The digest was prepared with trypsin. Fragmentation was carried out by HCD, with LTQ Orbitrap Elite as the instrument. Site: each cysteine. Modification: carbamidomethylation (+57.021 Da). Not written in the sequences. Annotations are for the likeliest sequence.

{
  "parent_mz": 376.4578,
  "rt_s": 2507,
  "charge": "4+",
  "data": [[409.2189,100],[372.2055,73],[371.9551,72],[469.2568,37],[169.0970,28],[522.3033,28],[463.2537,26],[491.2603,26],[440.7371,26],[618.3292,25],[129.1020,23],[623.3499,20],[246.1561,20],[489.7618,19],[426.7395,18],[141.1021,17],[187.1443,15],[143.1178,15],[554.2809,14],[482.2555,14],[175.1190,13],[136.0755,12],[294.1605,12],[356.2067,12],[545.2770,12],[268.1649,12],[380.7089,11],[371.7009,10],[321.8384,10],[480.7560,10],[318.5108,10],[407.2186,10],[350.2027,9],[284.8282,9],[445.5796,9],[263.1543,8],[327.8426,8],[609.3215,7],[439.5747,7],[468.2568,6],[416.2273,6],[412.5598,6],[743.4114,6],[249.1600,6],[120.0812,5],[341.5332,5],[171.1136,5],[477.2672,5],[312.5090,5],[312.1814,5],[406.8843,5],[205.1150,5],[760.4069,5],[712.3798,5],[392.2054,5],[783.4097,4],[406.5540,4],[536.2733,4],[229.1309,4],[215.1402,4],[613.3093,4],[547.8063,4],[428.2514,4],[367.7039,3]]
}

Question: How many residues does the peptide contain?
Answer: 13 residues in total.

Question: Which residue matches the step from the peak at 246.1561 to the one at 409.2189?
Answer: A gap of 163.0628 fits tyrosine (Y), residue mass 163.0633.

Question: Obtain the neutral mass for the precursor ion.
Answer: Take the m/z, subtract 1.00728, multiply what remains by 4, and you get 1501.802 Da.

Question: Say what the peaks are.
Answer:
175.1190: y1+
246.1561: y2+
409.2189: y3+
205.1150: y3++
522.3033: y4+
623.3499: y5+
312.1814: y5++
760.4069: y6+
380.7089: y6++
416.2273: y7++
489.7618: y8++
554.2809: y9++
618.3292: y10++
412.5598: y10+++
445.5796: y11+++
469.2568: y12+++
169.0970: b2+
268.1649: b3+
263.1543: b5++
743.4114: b7+
372.2055: b7++
440.7371: b8++
294.1605: b8+++
491.2603: b9++
327.8426: b9+++
547.8063: b10++
229.1309: y2-NH3+
371.7009: y6-H2O++
407.2186: y7-H2O++
480.7560: y8-H2O++
545.2770: y9-H2O++
609.3215: y10-H2O++
482.2555: b9-H2O++
141.1021: a2+
371.9551: parent-H2O++++
143.1178: internal AV-CO
171.1136: internal AV
187.1443: internal TL-CO
215.1402: internal TL
428.2514: internal AVKE
120.0812: imm. F
136.0755: imm. Y

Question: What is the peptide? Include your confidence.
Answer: PAVKEFAHTLYAR
Conf.: 99%
Close rivals: none found

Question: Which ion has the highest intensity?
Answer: You are looking at y3+ at m/z 409.2189, which corresponds to the last 3 residues (YAR), charge 1+.

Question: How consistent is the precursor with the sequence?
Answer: The error is -1.4 ppm relative to the theoretical m/z of 376.4583.